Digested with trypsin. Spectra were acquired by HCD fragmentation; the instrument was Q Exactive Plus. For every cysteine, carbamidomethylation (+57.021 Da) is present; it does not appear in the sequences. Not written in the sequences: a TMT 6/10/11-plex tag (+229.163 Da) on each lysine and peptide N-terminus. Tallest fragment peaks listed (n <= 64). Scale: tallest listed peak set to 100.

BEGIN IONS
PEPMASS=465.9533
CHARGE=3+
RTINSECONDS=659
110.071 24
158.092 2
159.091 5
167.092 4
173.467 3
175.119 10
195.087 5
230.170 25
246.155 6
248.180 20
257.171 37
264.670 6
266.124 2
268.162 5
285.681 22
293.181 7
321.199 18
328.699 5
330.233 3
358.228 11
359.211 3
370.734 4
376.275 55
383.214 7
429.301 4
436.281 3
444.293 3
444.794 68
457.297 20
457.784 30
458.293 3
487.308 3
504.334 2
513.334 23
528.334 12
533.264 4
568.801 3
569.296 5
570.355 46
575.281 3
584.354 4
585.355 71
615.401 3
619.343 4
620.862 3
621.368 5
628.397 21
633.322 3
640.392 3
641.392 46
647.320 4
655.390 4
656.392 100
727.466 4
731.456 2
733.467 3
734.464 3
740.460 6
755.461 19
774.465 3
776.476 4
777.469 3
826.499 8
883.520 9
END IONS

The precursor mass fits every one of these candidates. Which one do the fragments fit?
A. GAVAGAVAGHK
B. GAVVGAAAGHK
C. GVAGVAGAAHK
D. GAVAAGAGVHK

Candidate A: GAVAGAVAGHK. Matched b and y ions stand at 17 for A, 12 for B, 5 for C and 10 for D.

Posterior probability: 0.99
What each peak is:
- 110.071: imm(H)
- 167.092: internal GH-28
- 195.087: internal GH
- 230.170: intact tag
- 257.171: y2^2
- 266.124: internal AGH
- 285.681: y3^2
- 321.199: y4^2
- 330.233: a2
- 358.228: b2
- 370.734: y5^2
- 376.275: y1
- 429.301: a3
- 457.297: b3
- 513.334: y2
- 528.334: b4
- 570.355: y3
- 585.355: b5
- 628.397: a6
- 641.392: y4
- 656.392: b6
- 727.466: a7
- 740.460: y5
- 755.461: b7
- 826.499: b8
- 883.520: b9